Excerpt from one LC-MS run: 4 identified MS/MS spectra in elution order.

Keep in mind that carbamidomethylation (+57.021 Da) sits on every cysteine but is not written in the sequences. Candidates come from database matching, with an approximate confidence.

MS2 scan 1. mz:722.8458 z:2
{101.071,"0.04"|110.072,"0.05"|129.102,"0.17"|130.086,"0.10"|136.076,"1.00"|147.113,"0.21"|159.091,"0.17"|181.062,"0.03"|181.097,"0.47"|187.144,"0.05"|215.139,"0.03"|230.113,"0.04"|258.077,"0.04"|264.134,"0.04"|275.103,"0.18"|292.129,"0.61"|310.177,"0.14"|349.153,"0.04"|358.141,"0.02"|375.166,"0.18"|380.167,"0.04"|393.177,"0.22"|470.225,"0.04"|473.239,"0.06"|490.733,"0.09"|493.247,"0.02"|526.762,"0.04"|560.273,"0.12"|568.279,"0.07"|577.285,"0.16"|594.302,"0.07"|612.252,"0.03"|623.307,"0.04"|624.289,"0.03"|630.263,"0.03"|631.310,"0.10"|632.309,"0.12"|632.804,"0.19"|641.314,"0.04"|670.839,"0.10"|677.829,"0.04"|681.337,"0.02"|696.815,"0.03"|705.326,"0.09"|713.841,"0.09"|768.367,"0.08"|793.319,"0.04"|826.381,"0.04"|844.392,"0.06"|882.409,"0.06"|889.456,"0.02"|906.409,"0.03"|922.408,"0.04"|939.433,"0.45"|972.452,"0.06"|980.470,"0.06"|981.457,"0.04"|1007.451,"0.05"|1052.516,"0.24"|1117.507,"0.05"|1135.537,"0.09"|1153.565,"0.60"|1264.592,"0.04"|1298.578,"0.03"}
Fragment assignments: 101.07 Q immonium | 110.07 H immonium | 129.10 y1-H2O | 130.09 y1-NH3 | 136.08 Y immonium | 147.11 y1 | 187.14 int. TI-CO | 215.14 int. TI | 230.11 int. QT | 264.13 a2 | 275.10 b2-NH3 | 292.13 b2 | 310.18 y2 | 375.17 b3-H2O | 380.17 int. GNHA | 393.18 b3 | 470.23 y8++ | 473.24 y3 | 526.76 y9++ | 560.27 y4 | 568.28 y10-H2O++ | 577.29 y10++ | 631.31 y5 | 632.31 y11-H2O++ | 632.80 y11-NH3++ | 641.31 y11++ | 713.84 precursor-H2O++ | 768.37 y6 | 882.41 y7 | 922.41 y8-NH3 | 939.43 y8 | 972.45 b9 | 1052.52 y9 | 1117.51 b10-H2O | 1153.57 y10 | 1264.59 y11-NH3 | 1298.58 b11
Possible peptides:
#1 YQTIGNHASYYK (high, 99%)

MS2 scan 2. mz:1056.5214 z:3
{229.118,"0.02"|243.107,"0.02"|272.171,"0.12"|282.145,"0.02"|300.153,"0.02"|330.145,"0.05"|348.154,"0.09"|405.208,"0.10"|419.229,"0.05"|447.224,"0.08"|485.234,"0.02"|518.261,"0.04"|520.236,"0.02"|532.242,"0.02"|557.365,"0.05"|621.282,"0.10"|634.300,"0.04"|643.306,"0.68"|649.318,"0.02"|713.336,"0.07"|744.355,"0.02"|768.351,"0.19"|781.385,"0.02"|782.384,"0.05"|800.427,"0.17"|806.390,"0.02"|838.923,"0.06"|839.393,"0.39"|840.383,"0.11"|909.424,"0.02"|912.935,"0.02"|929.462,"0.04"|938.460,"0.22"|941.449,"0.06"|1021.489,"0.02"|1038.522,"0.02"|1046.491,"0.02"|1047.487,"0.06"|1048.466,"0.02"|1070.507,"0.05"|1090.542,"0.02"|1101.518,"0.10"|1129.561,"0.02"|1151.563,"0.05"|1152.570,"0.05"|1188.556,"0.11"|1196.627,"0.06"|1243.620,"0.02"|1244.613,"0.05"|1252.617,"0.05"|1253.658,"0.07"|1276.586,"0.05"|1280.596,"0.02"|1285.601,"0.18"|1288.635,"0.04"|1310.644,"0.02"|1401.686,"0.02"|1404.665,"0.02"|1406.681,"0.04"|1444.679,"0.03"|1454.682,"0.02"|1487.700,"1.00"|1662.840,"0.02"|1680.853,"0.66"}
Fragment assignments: 229.12 int. VE | 282.15 int. TTP-H2O | 300.15 int. TTP | 330.15 int. PSY-H2O | 348.15 int. PSY | 405.21 y3 | 419.23 int. VAFT | 447.22 int. PSYV | 518.26 int. PSYVA | 520.24 y4 | 621.28 y5 | 634.30 y11-H2O++ | 643.31 y11++ | 744.36 y13++ | 768.35 y6 | 839.39 y7 | 938.46 y8 | 1101.52 y9 | 1188.56 y10 | 1285.60 y11 | 1487.70 y13 | 1662.84 b15-NH3
Possible peptides:
#1 QQGRVEILANDQGNRTTPSYVAFTDTER selected as M+1 (fairly high, 85%)

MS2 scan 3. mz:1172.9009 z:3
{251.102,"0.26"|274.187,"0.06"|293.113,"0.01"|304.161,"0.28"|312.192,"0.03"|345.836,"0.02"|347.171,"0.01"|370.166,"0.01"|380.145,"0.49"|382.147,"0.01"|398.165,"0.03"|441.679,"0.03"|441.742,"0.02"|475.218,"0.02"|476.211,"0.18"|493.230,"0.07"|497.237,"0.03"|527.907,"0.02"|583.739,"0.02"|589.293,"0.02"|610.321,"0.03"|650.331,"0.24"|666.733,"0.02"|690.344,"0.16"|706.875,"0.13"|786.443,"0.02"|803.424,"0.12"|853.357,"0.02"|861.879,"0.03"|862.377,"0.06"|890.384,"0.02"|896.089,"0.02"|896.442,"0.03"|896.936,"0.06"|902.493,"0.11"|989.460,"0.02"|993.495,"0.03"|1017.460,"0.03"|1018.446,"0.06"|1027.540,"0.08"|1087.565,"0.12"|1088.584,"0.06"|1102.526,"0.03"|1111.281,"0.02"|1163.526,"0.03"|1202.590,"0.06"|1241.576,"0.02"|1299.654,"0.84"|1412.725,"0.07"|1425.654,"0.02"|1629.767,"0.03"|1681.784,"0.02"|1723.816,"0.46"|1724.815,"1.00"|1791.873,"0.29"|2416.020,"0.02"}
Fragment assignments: 251.10 int. SY | 293.11 int. YE | 304.16 y2 | 380.15 int. SYE | 398.17 int. PDGQ | 476.21 y4 | 493.23 int. SYEL | 497.24 int. PDGQV | 589.29 y5 | 610.32 int. PDGQVI | 650.33 y12++ | 690.34 y6 | 706.88 y13++ | 803.42 y7 | 896.44 y16++ | 902.49 y8 | 1087.57 y10 | 1202.59 y11 | 1299.65 y12 | 1412.73 y13 | 1791.87 y16
Possible peptides:
#1 FEQEMATVASSSSLEKSYELPDGQVITIGN[+0.9840]ER (fairly high, 90%)

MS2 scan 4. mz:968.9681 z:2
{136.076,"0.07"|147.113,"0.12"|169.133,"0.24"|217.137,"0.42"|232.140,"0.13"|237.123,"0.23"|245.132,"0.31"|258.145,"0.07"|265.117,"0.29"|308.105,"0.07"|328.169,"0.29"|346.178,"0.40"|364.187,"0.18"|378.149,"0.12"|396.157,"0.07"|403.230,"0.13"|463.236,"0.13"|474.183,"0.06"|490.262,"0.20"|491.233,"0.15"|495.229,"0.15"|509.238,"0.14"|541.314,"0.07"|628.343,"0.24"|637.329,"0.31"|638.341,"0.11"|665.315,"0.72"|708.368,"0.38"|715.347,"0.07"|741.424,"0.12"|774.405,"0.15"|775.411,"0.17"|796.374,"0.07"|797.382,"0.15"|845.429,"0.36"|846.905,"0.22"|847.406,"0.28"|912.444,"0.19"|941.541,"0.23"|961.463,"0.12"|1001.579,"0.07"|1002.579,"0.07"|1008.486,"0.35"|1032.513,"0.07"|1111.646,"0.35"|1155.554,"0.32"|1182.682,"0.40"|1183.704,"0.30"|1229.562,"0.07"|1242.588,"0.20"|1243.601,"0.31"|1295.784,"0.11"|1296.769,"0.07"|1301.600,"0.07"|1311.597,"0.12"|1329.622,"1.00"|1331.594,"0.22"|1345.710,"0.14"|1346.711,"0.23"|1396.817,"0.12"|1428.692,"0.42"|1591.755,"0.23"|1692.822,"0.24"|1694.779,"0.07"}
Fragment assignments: 136.08 Y immonium | 147.11 y1 | 217.14 a2 | 237.12 int. TY-CO | 245.13 b2 | 258.15 y2-NH3 | 265.12 int. TY | 328.17 b3-H2O | 346.18 b3 | 364.19 int. TYV | 378.15 int. MTY-H2O | 396.16 int. MTY | 403.23 y4 | 490.26 y5 | 491.23 b4-H2O | 495.23 int. MTYV | 509.24 b4 | 637.33 y6 | 665.32 y12++ | 708.37 y7 | 796.37 b14++ | 845.43 y8 | 846.91 y15++ | 847.41 y15++ iso1 | 1008.49 y9 | 1155.55 y10 | 1229.56 b10 | 1242.59 y11 | 1243.60 y11 iso1 | 1311.60 y12-H2O | 1329.62 y12 | 1428.69 y13 | 1692.82 y15
Possible peptides:
#1 IMTYVSSFYHAFSGAQK (high, 99%)

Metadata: Sample organism: Homo sapiens. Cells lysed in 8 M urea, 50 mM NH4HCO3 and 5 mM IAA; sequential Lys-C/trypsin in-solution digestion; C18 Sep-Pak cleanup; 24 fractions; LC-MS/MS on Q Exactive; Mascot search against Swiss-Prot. Conditions of this sample: run type: fraction series; strain: MHCC97H; material: cells; health: hepatocellular carcinoma; method: Q Exactive, data-dependent LC-MS/MS; fraction: fraction 24. Peptides were fragmented with HCD.